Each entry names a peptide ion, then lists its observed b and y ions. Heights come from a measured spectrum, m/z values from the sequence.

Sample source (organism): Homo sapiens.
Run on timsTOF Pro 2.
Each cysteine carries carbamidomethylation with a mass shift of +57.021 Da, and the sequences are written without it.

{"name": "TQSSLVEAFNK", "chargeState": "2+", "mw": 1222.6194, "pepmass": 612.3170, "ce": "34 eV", "mz": [994.520, 608.304, 820.456, 707.372, 404.178, 230.114, 408.224, 479.261, 907.488, 317.146, 745.373, 1077.521, 963.478], "height": [999, 771, 595, 552, 361, 339, 307, 293, 270, 268, 262, 242, 216], "ion": ["y(9)", "y(5)", "y(7)", "y(6)", "b(4)", "b(2)", "y(3)", "y(4)", "y(8)", "b(3)", "b(7)", "b(10)", "b(9)"]}

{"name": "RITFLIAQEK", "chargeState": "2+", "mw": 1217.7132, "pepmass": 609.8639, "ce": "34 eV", "mz": [631.393, 475.251, 744.477, 815.514, 276.155, 588.335, 518.309, 404.214, 701.419, 1072.615, 371.240, 943.572], "height": [999, 760, 677, 630, 589, 515, 447, 344, 338, 326, 282, 245], "ion": ["b(5)", "y(4)", "b(6)", "b(7)", "y(2)", "y(5)", "b(4)", "y(3)", "y(6)", "b(9)", "b(3)", "b(8)"]}

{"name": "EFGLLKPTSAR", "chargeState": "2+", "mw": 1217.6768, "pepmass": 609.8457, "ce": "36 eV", "mz": [531.289, 772.468, 659.383, 277.118, 434.236, 942.573, 886.503, 560.308, 334.140, 246.156, 333.188, 885.552, 1089.641, 447.224], "height": [999, 340, 272, 219, 171, 167, 153, 142, 134, 129, 121, 110, 102, 78], "ion": ["y(5)", "y(7)", "y(6)", "b(2)", "y(4)", "y(9)", "b(8)", "b(5)", "b(3)", "y(2)", "y(3)", "y(8)", "y(10)", "b(4)"]}

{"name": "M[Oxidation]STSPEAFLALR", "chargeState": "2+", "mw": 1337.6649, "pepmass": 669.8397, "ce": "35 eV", "mz": [916.525, 1003.557, 619.393, 472.324, 649.250, 423.154, 235.075, 359.240, 819.472, 336.122, 288.203, 720.287, 690.430, 1104.605, 867.355], "height": [999, 754, 705, 664, 602, 593, 526, 522, 513, 482, 455, 450, 433, 397, 334], "ion": ["y(8)", "y(9)", "y(5)", "y(4)", "b(6)", "b(4)", "b(2)", "y(3)", "y(7)", "b(3)", "y(2)", "b(7)", "y(6)", "y(10)", "b(8)"]}

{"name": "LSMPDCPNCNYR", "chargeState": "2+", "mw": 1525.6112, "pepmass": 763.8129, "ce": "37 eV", "mz": [823.352, 612.256, 704.274, 1195.462, 544.244, 983.382, 452.225], "height": [999, 616, 474, 425, 337, 315, 130], "ion": ["y(6)", "y(4)", "b(6)", "y(9)", "b(5)", "y(7)", "y(3)"]}

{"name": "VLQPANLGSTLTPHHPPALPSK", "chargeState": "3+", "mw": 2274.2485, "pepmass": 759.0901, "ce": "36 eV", "mz": [331.198, 968.026, 341.218, 1032.055, 709.424, 591.325, 770.418, 783.923, 919.500, 234.145, 540.801, 736.435, 438.271, 846.483, 509.308, 916.494, 623.351, 883.981, 1181.643, 983.542, 793.457, 1080.595], "height": [999, 986, 639, 545, 484, 466, 454, 405, 370, 364, 359, 347, 326, 326, 321, 319, 313, 311, 265, 245, 163, 145], "ion": ["y(3)", "y(19) 2+", "b(3)", "y(20) 2+", "y(7)", "y(11) 2+", "y(15) 2+", "b(15) 2+", "y(18) 2+", "y(2)", "y(10) 2+", "b(7)", "b(4)", "y(8)", "b(5)", "b(18) 2+", "b(6)", "y(17) 2+", "y(11)", "y(9)", "b(8)", "y(10)"]}

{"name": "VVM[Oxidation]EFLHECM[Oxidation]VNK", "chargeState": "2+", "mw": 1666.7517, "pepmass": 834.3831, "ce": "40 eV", "mz": [475.222, 1193.544, 622.291, 933.392, 1046.476, 1407.611, 667.290, 872.433, 1001.476, 735.375], "height": [999, 877, 828, 731, 585, 566, 530, 512, 432, 335], "ion": ["b(4)", "y(9)", "b(5)", "y(7)", "y(8)", "b(11)", "y(5)", "b(7)", "b(8)", "b(6)"]}

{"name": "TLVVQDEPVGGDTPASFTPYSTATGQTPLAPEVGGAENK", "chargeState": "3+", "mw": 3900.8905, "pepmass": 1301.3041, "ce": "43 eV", "mz": [575.278, 390.198, 591.312, 641.836, 1095.040, 971.479, 1181.616, 1168.574, 674.347, 870.942, 900.442, 785.404, 1559.254, 656.361, 1044.516, 1038.547, 981.525, 1639.829, 1282.664, 1210.595, 1095.568, 413.276, 1311.643, 1212.090, 734.376], "height": [999, 401, 383, 334, 300, 250, 248, 232, 228, 225, 216, 212, 207, 198, 194, 185, 169, 165, 129, 113, 110, 68, 56, 25, 23], "ion": ["y(6)", "y(3)", "y(12) 2+", "y(13) 2+", "y(22) 2+", "y(10)", "y(12)", "y(23) 2+", "y(7)", "y(18) 2+", "y(9)", "b(7)", "y(32) 2+", "b(6)", "y(21) 2+", "b(10)", "b(9)", "y(17)", "y(13)", "b(12)", "b(11)", "b(4)", "b(13)", "y(24) 2+", "y(15) 2+"]}

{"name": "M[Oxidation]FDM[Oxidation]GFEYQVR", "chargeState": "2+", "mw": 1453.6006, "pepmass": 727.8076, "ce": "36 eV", "mz": [274.187, 761.263, 295.111, 898.442, 694.352, 841.420, 402.246, 890.306, 565.309, 557.173, 614.195, 410.138, 1160.504, 1045.477], "height": [999, 771, 720, 669, 664, 641, 595, 492, 404, 386, 358, 349, 251, 172], "ion": ["y(2)", "b(6)", "b(2)", "y(7)", "y(5)", "y(6)", "y(3)", "b(7)", "y(4)", "b(4)", "b(5)", "b(3)", "y(9)", "y(8)"]}

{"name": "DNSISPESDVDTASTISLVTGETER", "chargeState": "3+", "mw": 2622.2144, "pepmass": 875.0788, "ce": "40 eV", "mz": [317.109, 230.077, 534.252, 396.198, 1097.521, 405.209, 591.273, 517.225, 991.505, 791.389, 1054.005, 1104.589, 1044.448, 904.473, 692.321, 945.380, 1154.064, 1205.637, 743.321, 1363.706], "height": [999, 844, 775, 771, 685, 624, 603, 594, 590, 577, 542, 525, 521, 461, 452, 448, 366, 306, 198, 159], "ion": ["b(3)", "b(2)", "y(4)", "y(7) 2+", "y(21) 2+", "y(3)", "y(5)", "b(5)", "y(9)", "y(7)", "y(20) 2+", "y(10)", "b(10)", "y(8)", "y(6)", "b(9)", "y(22) 2+", "y(11)", "b(7)", "y(13)"]}

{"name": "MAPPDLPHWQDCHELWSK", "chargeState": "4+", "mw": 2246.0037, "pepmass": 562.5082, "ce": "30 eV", "mz": [420.224, 601.767, 234.145, 662.351, 868.404, 811.862, 480.224, 533.308, 523.250, 694.806, 974.444, 1074.467], "height": [999, 667, 645, 580, 566, 541, 487, 454, 350, 328, 303, 252], "ion": ["y(3)", "y(9) 2+", "y(2)", "y(5)", "y(13) 2+", "y(12) 2+", "y(7) 2+", "y(4)", "b(9) 2+", "y(10) 2+", "y(15) 2+", "y(8)"]}

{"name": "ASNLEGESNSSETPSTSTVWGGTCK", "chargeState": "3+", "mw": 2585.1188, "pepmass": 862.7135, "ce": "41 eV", "mz": [1183.541, 708.313, 465.213, 701.310, 908.429, 522.234, 386.203, 1306.539, 1280.594, 788.342, 572.267, 640.801, 989.417, 807.382, 1205.492], "height": [999, 944, 938, 938, 869, 855, 746, 719, 637, 609, 554, 547, 513, 274, 192], "ion": ["y(11)", "y(6)", "y(4)", "b(7)", "y(8)", "y(5)", "b(4)", "b(13)", "y(12)", "b(8)", "b(6)", "y(12) 2+", "b(10)", "y(7)", "b(12)"]}

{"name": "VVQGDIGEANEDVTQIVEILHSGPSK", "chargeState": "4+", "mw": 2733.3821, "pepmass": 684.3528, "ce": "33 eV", "mz": [811.941, 484.264, 612.335, 798.399, 754.428, 306.659, 612.310, 725.394, 969.002, 499.251, 876.462, 967.521, 327.203, 838.478, 331.198, 933.484, 475.251, 704.893, 869.436, 1227.549, 1179.673, 654.370, 1066.589, 590.340, 983.479, 1062.034], "height": [999, 678, 678, 646, 612, 601, 543, 536, 532, 519, 474, 474, 470, 442, 422, 398, 373, 363, 363, 356, 353, 339, 308, 297, 283, 249], "ion": ["y(15) 2+", "y(9) 2+", "b(6)", "b(8)", "y(14) 2+", "y(6) 2+", "y(6)", "y(7)", "y(18) 2+", "b(5)", "y(16) 2+", "y(9)", "b(3)", "y(8)", "y(3)", "y(17) 2+", "y(5)", "y(13) 2+", "b(9)", "b(12)", "y(11)", "y(12) 2+", "y(10)", "y(11) 2+", "b(10)", "y(20) 2+"]}

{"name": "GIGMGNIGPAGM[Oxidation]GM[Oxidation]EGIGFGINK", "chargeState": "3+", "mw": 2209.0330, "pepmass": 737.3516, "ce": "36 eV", "mz": [755.855, 805.457, 840.908, 934.499, 635.351, 671.810, 261.156, 784.366, 643.299, 868.435, 530.239, 1138.556, 416.196, 643.323, 431.261, 700.345, 748.435, 925.456, 926.440], "height": [999, 862, 771, 766, 753, 748, 721, 707, 657, 634, 588, 552, 524, 511, 474, 438, 233, 214, 150], "ion": ["y(15) 2+", "y(8)", "y(17) 2+", "y(9)", "y(6)", "y(13) 2+", "y(2)", "y(16) 2+", "y(12) 2+", "b(10)", "b(6)", "y(11)", "b(5)", "b(7)", "y(4)", "b(8)", "y(7)", "b(11)", "y(19) 2+"]}